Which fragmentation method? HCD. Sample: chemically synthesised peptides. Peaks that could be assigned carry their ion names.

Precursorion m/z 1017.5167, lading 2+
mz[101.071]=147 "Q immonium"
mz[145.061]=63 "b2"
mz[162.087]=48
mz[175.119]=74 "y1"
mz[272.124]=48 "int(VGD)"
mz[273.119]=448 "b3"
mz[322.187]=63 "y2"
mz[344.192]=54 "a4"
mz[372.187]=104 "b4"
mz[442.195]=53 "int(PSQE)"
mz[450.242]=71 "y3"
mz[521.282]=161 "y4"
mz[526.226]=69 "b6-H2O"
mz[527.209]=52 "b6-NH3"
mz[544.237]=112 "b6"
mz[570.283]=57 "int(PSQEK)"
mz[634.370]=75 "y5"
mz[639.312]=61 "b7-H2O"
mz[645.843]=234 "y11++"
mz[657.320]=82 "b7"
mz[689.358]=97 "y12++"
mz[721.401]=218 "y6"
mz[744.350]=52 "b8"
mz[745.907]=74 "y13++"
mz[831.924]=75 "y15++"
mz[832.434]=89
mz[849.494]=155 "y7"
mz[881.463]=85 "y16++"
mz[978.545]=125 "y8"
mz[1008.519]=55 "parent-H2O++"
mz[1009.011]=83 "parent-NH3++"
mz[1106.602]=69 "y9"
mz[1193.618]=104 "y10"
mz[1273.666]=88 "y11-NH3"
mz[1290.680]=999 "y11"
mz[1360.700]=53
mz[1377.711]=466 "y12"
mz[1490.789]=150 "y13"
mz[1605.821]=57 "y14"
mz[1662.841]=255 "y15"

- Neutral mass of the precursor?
  Take the m/z, subtract 1.00728, multiply what remains by 2, and you get 2033.019 Da.

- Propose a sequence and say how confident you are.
  SGQVGDLSPSQEKSLAQFR
P(correct): 0.99
Other candidates: none

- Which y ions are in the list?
  y1, y2, y3, y4, y5, y6, y7, y8, y9, y10, y11, y12, y13, y14, y15 and y16.

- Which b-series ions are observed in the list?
  b2, b3, b4, b6, b7 and b8.

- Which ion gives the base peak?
  m/z 1290.680 is identified as y11, representing the last 11 residues (PSQEKSLAQFR), charge 1+.

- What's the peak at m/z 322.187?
  m/z 322.187 is due to y2, that is, the last 2 residues (FR), charge 1+.